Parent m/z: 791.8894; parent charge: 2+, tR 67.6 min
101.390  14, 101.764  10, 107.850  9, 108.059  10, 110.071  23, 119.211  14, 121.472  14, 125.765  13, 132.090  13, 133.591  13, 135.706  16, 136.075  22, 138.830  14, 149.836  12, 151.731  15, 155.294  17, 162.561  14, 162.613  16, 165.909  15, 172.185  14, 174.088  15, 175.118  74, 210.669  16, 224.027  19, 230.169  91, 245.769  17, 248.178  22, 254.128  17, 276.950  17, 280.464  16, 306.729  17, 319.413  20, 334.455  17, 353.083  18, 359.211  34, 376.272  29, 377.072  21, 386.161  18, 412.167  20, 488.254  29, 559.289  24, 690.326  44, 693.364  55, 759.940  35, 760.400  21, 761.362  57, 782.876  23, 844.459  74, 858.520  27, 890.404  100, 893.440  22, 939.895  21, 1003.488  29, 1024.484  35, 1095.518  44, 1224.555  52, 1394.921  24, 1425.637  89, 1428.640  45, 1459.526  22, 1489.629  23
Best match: [TMT6plex]-EEAMAEINQYR - near certain, 99%
Elemental formula: C64[13C]4H108N17[15N]O23S | Monoisotopic mass: 1581.7660 Da | Matched intensity: 44% | Cleavages seen: 8 of 10 | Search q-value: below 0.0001 | Source protein: V-type proton ATPase subunit G (ATP6V1G3, A0ABI7W777) | Organism: Felis catus | Neutral mass: 1581.764 Da | Residues whose order the peaks leave open: N8-Y10
Explained peaks:
101.390  14 ?, 101.764  10 ?, 107.850  9 ?, 108.059  10 ?, 110.071  23 ?, 119.211  14 ?, 121.472  14 ?, 125.765  13 ?, 132.090  13 ?, 133.591  13 ?, 135.706  16 ?, 136.075  22 Imm-Y, 138.830  14 ?, 149.836  12 ?, 151.731  15 ?, 155.294  17 ?, 162.561  14 ?, 162.613  16 ?, 165.909  15 ?, 172.185  14 ?, 174.088  15 ?, 175.118  74 y1+, 210.669  16 ?, 224.027  19 ?, 230.169  91 whole tag, 245.769  17 ?, 248.178  22 ?, 254.128  17 ?, 276.950  17 ?, 280.464  16 ?, 306.729  17 ?, 319.413  20 ?, 334.455  17 ?, 353.083  18 ?, 359.211  34 b1+, 376.272  29 ?, 377.072  21 ?, 386.161  18 ?, 412.167  20 ?, 488.254  29 b2+, 559.289  24 b3+, 690.326  44 b4+, 693.364  55 y5+, 759.940  35 ?, 760.400  21 ?, 761.362  57 b5+, 782.876  23 prec-H2O++, 844.459  74 ?, 858.520  27 ?, 890.404  100 b6+, 893.440  22 y7+, 939.895  21 ?, 1003.488  29 b7+, 1024.484  35 y8+, 1095.518  44 y9+, 1224.555  52 y10+, 1394.921  24 ?, 1425.637  89 ?, 1428.640  45 ?, 1459.526  22 ?, 1489.629  23 ?

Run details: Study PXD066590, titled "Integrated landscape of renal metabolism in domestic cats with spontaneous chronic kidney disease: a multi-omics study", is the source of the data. In terms of species, the sample is from Felis catus. The sample: material: kidney cortex. Proteolysis was carried out with trypsin. Data were collected on Orbitrap Fusion Lumos.